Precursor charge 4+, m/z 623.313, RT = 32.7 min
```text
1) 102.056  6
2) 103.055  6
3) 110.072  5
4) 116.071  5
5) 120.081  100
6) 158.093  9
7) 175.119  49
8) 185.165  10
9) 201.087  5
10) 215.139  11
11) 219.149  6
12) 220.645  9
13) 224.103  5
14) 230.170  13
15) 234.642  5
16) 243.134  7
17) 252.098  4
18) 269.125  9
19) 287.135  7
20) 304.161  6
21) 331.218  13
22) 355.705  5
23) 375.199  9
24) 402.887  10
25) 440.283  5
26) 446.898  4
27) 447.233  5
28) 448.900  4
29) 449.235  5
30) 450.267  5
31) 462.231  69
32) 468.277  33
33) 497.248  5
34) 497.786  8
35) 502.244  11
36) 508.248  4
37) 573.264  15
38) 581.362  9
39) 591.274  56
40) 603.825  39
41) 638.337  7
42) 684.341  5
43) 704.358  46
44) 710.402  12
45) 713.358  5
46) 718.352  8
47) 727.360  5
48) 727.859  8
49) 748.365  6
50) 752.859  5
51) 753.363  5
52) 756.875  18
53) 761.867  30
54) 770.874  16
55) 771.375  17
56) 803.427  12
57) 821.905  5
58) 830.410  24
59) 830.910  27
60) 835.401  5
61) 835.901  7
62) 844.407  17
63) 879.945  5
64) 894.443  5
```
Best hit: (+229.16)-THIEQRPDC(+57.02)SSFVIESAER (near certain, 99%)
Calculated mass: 2489.2172 Da | Protein: Myosin-binding protein C, fast-type (Mybpc2, Q5XKE0) | Measured neutral mass: 2489.223 Da | Residues whose order the peaks leave open: Q5-R6, P7-D8, C9-S10
Matched peaks:
```text
1) 102.056  6 (Imm-E)
2) 103.055  6 (unknown)
3) 110.072  5 (Imm-H)
4) 116.071  5 (unknown)
5) 120.081  100 (Imm-F)
6) 158.093  9 (y1-17)
7) 175.119  49 (y1)
8) 185.165  10 (unknown)
9) 201.087  5 (AE internal)
10) 215.139  11 (IE-28 internal)
11) 219.149  6 (unknown)
12) 220.645  9 (unknown)
13) 224.103  5 (unknown)
14) 230.170  13 (whole tag)
15) 234.642  5 (b2(2+))
16) 243.134  7 (IE internal)
17) 252.098  4 (unknown)
18) 269.125  9 (unknown)
19) 287.135  7 (y2-17)
20) 304.161  6 (y2)
21) 331.218  13 (b1)
22) 355.705  5 (b4(2+))
23) 375.199  9 (y3)
24) 402.887  10 (b8(3+))
25) 440.283  5 (a2)
26) 446.898  4 (unknown)
27) 447.233  5 (unknown)
28) 448.900  4 (unknown)
29) 449.235  5 (unknown)
30) 450.267  5 (b2-18)
31) 462.231  69 (y4)
32) 468.277  33 (b2)
33) 497.248  5 (QRPD internal)
34) 497.786  8 (b6(2+))
35) 502.244  11 (unknown)
36) 508.248  4 (HIEQ internal)
37) 573.264  15 (y5-18)
38) 581.362  9 (b3)
39) 591.274  56 (y5)
40) 603.825  39 (b8(2+))
41) 638.337  7 (unknown)
42) 684.341  5 (unknown)
43) 704.358  46 (y6)
44) 710.402  12 (b4)
45) 713.358  5 (unknown)
46) 718.352  8 (b10-18(2+))
47) 727.360  5 (b10(2+))
48) 727.859  8 (b10(2+) iso1)
49) 748.365  6 (unknown)
50) 752.859  5 (unknown)
51) 753.363  5 (unknown)
52) 756.875  18 (unknown)
53) 761.867  30 (b11-18(2+))
54) 770.874  16 (b11(2+))
55) 771.375  17 (b11(2+) iso1)
56) 803.427  12 (y7)
57) 821.905  5 (unknown)
58) 830.410  24 (unknown)
59) 830.910  27 (unknown)
60) 835.401  5 (b12-18(2+))
61) 835.901  7 (b12-17(2+))
62) 844.407  17 (b12(2+))
63) 879.945  5 (unknown)
64) 894.443  5 (unknown)
```

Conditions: The sample comes from Mus musculus. The proteins were cleaved with trypsin. The fragmentation method was HCD, and the measurements were made on Q Exactive.